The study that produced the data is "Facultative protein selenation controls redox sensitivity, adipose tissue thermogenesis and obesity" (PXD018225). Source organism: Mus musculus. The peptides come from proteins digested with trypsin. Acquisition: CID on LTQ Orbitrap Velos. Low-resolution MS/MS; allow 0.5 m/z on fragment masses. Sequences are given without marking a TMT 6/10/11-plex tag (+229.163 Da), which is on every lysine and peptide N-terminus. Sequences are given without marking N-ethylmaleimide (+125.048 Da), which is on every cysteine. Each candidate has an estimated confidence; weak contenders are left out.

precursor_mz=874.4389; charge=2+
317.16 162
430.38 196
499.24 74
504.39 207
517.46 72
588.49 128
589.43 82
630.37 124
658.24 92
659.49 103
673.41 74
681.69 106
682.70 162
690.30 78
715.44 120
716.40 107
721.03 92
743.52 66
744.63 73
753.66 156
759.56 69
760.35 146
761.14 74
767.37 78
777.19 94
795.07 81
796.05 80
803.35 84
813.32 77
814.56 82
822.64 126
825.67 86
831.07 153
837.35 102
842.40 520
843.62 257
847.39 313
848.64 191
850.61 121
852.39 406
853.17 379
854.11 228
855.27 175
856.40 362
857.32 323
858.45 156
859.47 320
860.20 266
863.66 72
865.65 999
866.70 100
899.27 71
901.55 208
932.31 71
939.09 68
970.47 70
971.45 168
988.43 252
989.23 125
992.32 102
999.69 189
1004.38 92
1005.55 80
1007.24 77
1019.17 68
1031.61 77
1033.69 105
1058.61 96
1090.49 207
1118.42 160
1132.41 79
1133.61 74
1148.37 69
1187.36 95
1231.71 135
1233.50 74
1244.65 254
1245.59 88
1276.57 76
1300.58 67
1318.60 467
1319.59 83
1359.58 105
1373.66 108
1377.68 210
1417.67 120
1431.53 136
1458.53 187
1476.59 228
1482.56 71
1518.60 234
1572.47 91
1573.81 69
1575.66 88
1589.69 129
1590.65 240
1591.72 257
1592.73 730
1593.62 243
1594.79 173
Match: SLCGWSSGSGTVPR
Posterior probability: 0.99
Chemical formula: C72[13C]4H119N20[15N]O24S; Order not shown by the fragments: S9-G10
Labelled peaks:
y7: 673.41
y8: 760.35
y9: 847.39
y10: 1033.69
y10++: 517.46
y11: 1090.49
y12: 1318.60
y13: 1431.53
b1: 317.16
b2: 430.38
b3: 658.24
b4: 715.44
b5: 901.55
b6: 988.43
b8: 1132.41
b10: 1276.57
b11: 1377.68
b12: 1476.59
b13: 1573.81
y8-NH3: 743.52
y12-H2O: 1300.58
b6-H2O: 970.47
b11-H2O: 1359.58
a3: 630.37
parent-H2O++: 865.65
b6 isotope: 989.23
y12 isotope: 1319.59